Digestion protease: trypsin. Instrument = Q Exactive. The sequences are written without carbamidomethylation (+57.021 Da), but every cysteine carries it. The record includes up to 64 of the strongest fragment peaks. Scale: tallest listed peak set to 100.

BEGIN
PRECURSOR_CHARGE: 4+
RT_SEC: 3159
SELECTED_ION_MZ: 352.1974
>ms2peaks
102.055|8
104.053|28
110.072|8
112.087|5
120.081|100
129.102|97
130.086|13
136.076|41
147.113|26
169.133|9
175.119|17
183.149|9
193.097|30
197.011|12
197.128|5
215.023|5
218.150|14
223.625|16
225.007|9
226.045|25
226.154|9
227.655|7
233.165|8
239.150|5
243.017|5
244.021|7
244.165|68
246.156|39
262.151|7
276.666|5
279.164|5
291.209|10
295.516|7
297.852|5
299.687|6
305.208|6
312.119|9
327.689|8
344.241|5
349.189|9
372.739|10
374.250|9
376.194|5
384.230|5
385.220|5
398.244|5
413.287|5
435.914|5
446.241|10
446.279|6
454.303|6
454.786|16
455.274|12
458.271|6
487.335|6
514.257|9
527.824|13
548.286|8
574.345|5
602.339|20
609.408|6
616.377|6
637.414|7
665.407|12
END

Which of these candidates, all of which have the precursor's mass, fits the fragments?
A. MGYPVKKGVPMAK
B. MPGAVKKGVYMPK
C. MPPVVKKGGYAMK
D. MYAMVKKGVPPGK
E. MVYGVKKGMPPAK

Select A (MGYPVKKGVPMAK). Matched b and y ions stand at 7 for A, 3 for B, 2 for C, 2 for D and 2 for E.

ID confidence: firm, 99%
Peak labels: 147.113 [y1] | 218.150 [y2] | 349.189 [y3] | 446.241 [y4] | 223.625 [y4(2+)] | 602.339 [y6] | 527.824 [y10(2+)] | 129.102 [y1-H2O] | 130.086 [y1-NH3] | 413.287 [internal VKKG] | 609.408 [internal PVKKGV] | 104.053 [Imm-M] | 136.076 [Imm-Y]
Apparently also in the isolation window: VREEFKELKAR/4 at m/z 351.95, with 175.119 [y1] | 246.156 [y2] | 374.250 [y3] | 385.220 [b3] | 487.335 [y4] | 514.257 [b4] | 616.377 [y5]